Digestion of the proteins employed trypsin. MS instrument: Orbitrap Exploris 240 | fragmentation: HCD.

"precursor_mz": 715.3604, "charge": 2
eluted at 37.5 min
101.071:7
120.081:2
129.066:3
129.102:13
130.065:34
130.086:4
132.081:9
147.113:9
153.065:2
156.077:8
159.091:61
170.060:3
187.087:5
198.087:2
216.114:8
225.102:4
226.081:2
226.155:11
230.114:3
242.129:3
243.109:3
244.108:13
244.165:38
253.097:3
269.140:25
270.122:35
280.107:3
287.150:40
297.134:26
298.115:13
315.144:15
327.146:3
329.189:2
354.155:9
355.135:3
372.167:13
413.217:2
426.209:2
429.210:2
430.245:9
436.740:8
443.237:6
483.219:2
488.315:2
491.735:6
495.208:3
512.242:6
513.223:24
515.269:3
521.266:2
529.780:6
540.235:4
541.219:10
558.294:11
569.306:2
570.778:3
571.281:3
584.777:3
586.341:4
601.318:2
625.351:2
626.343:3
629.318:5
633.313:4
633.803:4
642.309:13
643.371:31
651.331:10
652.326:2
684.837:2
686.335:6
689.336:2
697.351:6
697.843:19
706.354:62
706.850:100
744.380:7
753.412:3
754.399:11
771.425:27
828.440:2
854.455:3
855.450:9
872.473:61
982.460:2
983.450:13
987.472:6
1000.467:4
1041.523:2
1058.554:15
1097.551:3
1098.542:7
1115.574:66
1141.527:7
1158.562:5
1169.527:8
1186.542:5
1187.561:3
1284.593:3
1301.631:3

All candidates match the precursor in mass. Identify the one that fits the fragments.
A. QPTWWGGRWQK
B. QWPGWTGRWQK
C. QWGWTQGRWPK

C, i.e. QWGWTQGRWPK. In terms of matched b and y ions, the counts are 4 for A, 7 for B and 18 for C.

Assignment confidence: 99%
Marked peaks:
101.071  a1+
129.102  y1-H2O+
130.086  y1-NH3+
147.113  y1+
159.091  imm(W)
216.114  internal WG-CO
226.155  y2-H2O+
230.114  internal TQ
244.108  internal WG
244.165  y2+
287.150  a2+
297.134  b2-H2O+
298.115  b2-NH3+
315.144  b2+
354.155  b3-H2O+
355.135  b3-NH3+
372.167  b3+
413.217  y3-NH3+
430.245  y3+
436.740  y7++
443.237  internal TQGR
491.735  b8-H2O++
521.266  y8-NH3++
529.780  y8++
540.235  b4-H2O+
541.219  b4-NH3+
558.294  y9++
584.777  b9-H2O++
586.341  y4+
626.343  y5-NH3+
642.309  b10++
643.371  y5+
651.331  y10++
706.354  precursor-H2O++
706.850  precursor-NH3++
754.399  y6-NH3+
771.425  y6+
854.455  y7-H2O+
855.450  y7-NH3+
872.473  y7+
982.460  b8-H2O+
983.450  b8-NH3+
1000.467  b8+
1041.523  y8-NH3+
1058.554  y8+
1097.551  y9-H2O+
1098.542  y9-NH3+
1115.574  y9+
1158.562  a9+
1169.527  b9-NH3+
1186.542  b9+